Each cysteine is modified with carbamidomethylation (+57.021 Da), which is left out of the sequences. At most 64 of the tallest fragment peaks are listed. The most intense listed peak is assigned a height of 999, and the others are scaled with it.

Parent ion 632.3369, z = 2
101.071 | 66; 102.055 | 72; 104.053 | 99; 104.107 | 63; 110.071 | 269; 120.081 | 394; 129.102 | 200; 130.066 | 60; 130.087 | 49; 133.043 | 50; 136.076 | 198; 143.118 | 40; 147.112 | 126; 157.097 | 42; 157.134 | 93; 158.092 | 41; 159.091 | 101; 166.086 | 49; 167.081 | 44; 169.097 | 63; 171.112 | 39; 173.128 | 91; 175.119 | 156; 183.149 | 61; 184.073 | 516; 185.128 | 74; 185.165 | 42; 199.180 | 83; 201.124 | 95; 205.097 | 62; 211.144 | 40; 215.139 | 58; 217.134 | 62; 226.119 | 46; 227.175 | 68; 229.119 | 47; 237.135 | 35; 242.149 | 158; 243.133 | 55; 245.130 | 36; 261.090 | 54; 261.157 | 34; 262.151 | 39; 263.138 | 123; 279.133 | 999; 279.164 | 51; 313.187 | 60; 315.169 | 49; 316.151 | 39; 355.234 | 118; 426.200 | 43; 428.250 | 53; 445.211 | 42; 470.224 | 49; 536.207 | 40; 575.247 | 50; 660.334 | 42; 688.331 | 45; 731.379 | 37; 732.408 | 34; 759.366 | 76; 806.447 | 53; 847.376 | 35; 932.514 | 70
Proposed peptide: AIMESGVAIIPY
Est. probability: 60%
Alternative assignments: n/a
Precursor neutral mass: 1262.659 Da
Ions assigned: 102.055 (immonium E), 104.053 (immonium M), 136.076 (immonium Y), 157.134 (a2), 185.128 (b2), 279.133 (y2), 445.211 (b4), 660.334 (a7), 688.331 (b7), 731.379 (a8), 759.366 (b8)

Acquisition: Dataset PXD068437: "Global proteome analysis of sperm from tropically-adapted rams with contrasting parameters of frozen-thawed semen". The biological source of the sample is Ovis aries. Peptides were generated by digestion with trypsin. Mass spectrometer: Q Exactive Plus.